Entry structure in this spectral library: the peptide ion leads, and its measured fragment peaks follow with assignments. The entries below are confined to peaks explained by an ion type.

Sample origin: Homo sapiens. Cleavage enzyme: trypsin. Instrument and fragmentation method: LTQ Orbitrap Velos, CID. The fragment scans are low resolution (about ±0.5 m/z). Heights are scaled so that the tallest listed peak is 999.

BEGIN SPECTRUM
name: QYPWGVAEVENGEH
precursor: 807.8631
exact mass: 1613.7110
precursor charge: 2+
       m/z  INTENSITY      label
    292.17         46         b2
    456.27        109         y4
    568.30         44     y5-NH3
    585.26         88         y5
    615.24        197     b5-NH3
    616.26         90 b5-NH3 13C
    662.47        999     y12 2+
    684.35         97         y6
    713.42         49     b6-H2O
    714.36        188     b6-NH3
    715.36         82 b6-NH3 13C
    731.32         77         b6
    884.42        582         y8
    885.49        179     y8 13C
    914.51         56     b8-NH3
    983.41         92         y9
    984.59         47     y9 13C
   1012.47         53     b9-H2O
   1040.65        267        y10
   1041.57        124    y10 13C
   1256.65         55    b11-NH3
   1323.67        362        y12
   1324.67        190    y12 13C
   1442.66         58    b13-NH3
END SPECTRUM
How sure: 99%

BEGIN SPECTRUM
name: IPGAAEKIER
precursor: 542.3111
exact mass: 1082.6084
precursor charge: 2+
       m/z  INTENSITY      label
    175.21         13         y1
    417.32         23         y3
    437.45         68      y8 2+
    477.07         24  y9-H2O 2+
    486.03        999      y9 2+
    545.40         17         y4
    674.50         33         y5
    745.48         51         y6
    746.55         24     y6 13C
    873.59         75         y8
    874.62         37     y8 13C
    970.73         25         y9
    971.67         14     y9 13C
END SPECTRUM
How sure: 99%